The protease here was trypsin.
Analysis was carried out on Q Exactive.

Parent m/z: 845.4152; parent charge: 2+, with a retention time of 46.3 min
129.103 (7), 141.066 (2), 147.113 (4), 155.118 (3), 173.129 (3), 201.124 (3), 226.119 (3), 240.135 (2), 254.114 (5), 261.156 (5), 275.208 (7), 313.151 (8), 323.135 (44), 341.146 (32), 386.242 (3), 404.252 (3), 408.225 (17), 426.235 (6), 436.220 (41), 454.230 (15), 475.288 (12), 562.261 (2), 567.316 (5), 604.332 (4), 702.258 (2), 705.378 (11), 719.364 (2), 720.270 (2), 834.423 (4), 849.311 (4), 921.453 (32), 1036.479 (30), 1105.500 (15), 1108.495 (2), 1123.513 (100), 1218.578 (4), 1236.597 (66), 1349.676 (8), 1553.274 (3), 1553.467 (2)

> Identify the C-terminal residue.
K = lysine.

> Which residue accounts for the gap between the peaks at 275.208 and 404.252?
The residue matching the gap of 129.044 is glutamate (E), residue mass 129.043.

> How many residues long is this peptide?
The peptide is 16 residues long.

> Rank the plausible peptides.
[Gln->pyro-Glu]-QAASLLSDSETEAEKK 0.99

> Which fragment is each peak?
ion	m/z
y1	147.113
y2	275.208
y3	404.252
y4	475.288
y5	604.332
y6	705.378
y7	834.423
y8	921.453
y9	1036.479
y10	1123.513
y10^2+	562.261
y11	1236.597
y12	1349.676
b3	254.114
b4	341.146
b5	454.230
b6	567.316
y1-H2O	129.103
y3-H2O	386.242
y10-H2O	1105.500
y11-H2O	1218.578
b4-H2O	323.135
b5-H2O	436.220
a3	226.119
a4	313.151
a5	426.235
SL-CO internal	173.129
SL internal	201.124

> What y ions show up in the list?
y1, y2, y3, y4, y5, y6, y7, y8, y9, y10, y11 and y12.